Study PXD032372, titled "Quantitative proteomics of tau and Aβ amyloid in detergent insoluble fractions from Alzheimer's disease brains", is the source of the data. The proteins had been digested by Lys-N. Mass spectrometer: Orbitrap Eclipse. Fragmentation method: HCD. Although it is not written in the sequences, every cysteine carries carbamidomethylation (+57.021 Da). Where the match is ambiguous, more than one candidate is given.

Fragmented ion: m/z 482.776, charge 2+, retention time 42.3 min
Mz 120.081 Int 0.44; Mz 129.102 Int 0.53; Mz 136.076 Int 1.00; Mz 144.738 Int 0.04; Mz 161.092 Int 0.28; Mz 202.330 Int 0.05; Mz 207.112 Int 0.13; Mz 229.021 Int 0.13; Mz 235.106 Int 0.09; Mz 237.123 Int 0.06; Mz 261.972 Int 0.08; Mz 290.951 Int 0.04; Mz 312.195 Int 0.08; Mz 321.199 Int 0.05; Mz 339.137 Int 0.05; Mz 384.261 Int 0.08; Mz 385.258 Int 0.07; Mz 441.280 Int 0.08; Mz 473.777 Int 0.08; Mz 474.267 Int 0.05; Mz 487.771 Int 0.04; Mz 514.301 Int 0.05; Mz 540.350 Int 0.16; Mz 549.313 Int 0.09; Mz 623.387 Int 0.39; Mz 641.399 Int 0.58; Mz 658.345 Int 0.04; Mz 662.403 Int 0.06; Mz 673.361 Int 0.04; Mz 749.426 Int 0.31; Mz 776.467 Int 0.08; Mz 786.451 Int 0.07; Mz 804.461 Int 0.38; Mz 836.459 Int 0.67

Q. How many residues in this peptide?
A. 10 residues in total.

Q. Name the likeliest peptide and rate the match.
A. KALAGVTYAA
Confidence: 0.99
Could also be: none found

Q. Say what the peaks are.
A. [(161.092, "y2"), (836.459, "y9"), (384.261, "b4"), (441.280, "b5"), (540.350, "b6"), (641.399, "b7"), (321.199, "b7 2+"), (804.461, "b8"), (623.387, "b7-H2O"), (312.195, "b7-H2O 2+"), (786.451, "b8-H2O"), (776.467, "a8"), (473.777, "precursor-H2O 2+"), (474.267, "precursor-NH3 2+"), (207.112, "int. YA-CO"), (235.106, "int. YA"), (136.076, "imm(Y)")]

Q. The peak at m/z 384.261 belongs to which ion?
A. Identity of m/z 384.261: b4 - the first 4 residues (KALA), charge 1+.